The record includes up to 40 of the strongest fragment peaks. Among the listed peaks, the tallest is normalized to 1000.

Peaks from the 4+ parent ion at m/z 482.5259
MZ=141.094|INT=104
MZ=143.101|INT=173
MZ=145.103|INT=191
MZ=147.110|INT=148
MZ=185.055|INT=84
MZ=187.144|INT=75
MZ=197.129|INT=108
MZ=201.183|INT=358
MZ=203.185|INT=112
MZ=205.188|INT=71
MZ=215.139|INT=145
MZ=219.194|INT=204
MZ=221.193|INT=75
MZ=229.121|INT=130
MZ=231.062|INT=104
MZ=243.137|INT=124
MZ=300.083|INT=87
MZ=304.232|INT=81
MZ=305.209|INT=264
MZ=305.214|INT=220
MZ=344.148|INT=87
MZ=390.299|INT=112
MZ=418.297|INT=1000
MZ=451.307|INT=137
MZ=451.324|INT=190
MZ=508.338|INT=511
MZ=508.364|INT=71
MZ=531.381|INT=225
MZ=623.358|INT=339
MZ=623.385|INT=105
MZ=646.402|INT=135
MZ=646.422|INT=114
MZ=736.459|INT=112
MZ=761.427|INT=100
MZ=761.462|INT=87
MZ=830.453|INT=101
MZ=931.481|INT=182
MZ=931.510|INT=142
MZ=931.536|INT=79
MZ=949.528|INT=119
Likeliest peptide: [iTRAQ8plex]-ILDDSTLEIN[Deamidated]GK[iTRAQ8plex]
Confidence: very high, 99%
Alternative assignments: -
Modified residues: an iTRAQ 8-plex tag on the N-terminus, deamidation on N10 and an iTRAQ 8-plex tag on K12
Molecular formula: C70[13C]14H143N19[15N]2O29
Precursor mass error: -1.3 ppm
Bond coverage: 9 of 11
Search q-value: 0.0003
Observed mass: 1926.074 Da
Stretches of unproven order: S5-T6, L7-E8
Assignments: 451.324 (y1); 508.338 (y2); 623.358 (y3); 736.459 (y4); 418.297 (b1); 531.381 (b2); 646.402 (b3); 761.427 (b4); 949.528 (b6); 830.453 (b5-H2O); 931.510 (b6-H2O); 390.299 (a1); 187.144 (int. TL-CO); 197.129 (int. TL-H2O); 215.139 (int. TL); 231.062 (int. DD); 305.214 (tag ion)

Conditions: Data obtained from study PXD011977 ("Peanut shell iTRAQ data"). Species: Arachis hypogaea. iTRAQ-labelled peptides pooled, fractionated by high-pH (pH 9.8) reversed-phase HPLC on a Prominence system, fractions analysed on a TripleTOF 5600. Sample details: run type: fraction series; material: shell; extract: high-pH reversed-phase peptide fraction; itraq channels: mixed treatment conditions. Proteolysis: trypsin. MS/MS acquired on TripleTOF 5600.